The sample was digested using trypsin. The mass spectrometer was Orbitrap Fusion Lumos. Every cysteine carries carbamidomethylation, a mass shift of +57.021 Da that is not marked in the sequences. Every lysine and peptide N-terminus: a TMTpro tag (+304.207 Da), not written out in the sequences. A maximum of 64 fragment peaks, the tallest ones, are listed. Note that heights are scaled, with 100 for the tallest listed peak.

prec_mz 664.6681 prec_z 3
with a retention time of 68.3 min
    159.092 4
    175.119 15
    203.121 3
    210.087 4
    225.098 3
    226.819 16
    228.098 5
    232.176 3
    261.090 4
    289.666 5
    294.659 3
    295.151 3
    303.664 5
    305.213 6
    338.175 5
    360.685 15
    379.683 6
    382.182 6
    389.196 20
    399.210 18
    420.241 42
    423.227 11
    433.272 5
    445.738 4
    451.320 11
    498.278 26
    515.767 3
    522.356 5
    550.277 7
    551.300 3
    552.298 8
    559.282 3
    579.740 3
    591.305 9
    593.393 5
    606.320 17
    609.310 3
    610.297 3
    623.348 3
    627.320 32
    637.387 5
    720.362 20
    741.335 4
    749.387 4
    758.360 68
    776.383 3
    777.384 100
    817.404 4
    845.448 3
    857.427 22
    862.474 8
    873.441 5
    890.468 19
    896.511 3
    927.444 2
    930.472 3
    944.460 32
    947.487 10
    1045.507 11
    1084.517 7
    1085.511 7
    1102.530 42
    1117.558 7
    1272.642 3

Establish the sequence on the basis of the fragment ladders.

The neutral mass of the precursor (m/z 664.6681, 3+) is 1990.982 Da.

y ladder, read from the C-terminal end, beginning with water plus a proton (19.018):
y1 175.119: +156.101 = R
y3 399.210: +224.091 = a gap that may be H + S (this step gives no order)
y4 498.278: +99.068 = V
y5 627.320: +129.042 = E
y6 758.360: +131.040 = M
y7 857.427: +99.067 = V
y8 944.460: +87.033 = S
y9 1045.507: +101.047 = T
y10 1102.530: +57.023 = G
y12 1272.642: +170.112 = a gap that may be A + V, or G + L/I (this step gives no order)
From the last y ion up to MH+: 719.35 = an unassigned stretch

b series, read from the N-terminus, starting from a proton (1.007):
b1 420.241: +419.234 = D with the terminal +304.21
b2 606.320: +186.079 = W
b3 720.362: +114.042 = N
b4 777.384: +57.022 = G
b5 890.468: +113.084 = L/I
b6 947.487: +57.019 = G

Combined: DWNGLGTSVMEV{224.091}R. These steps give only the mass of each gap. Mass does not tell L from I, so L stands for either.

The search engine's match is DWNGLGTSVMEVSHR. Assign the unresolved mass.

224.091 Da is SH, whose residues add up to 224.091.
Whole peptide: calculated 1990.986 Da, measured 1990.982.

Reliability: secure, 99%
Labelled peaks:
- imm(W), 159.092
- y1+, 175.119
- int. SH, 225.098
- int. ME, 261.090
- y2-NH3+, 295.151
- intact tag, 305.213
- y6++, 379.683
- y3-NH3+, 382.182
- y3+, 399.210
- b1+, 420.241
- y4+, 498.278
- b2+, 606.320
- y5-H2O+, 609.310
- y5-NH3+, 610.297
- y5+, 627.320
- b3+, 720.362
- y6-NH3+, 741.335
- a4+, 749.387
- y6+, 758.360
- b4+, 777.384
- y7+, 857.427
- a5+, 862.474
- b5-NH3+, 873.441
- b5+, 890.468
- b6-NH3+, 930.472
- y8+, 944.460
- b6+, 947.487
- y9+, 1045.507
- y10-H2O+, 1084.517
- y10-NH3+, 1085.511
- y10+, 1102.530
- b8-H2O+, 1117.558
- y12+, 1272.642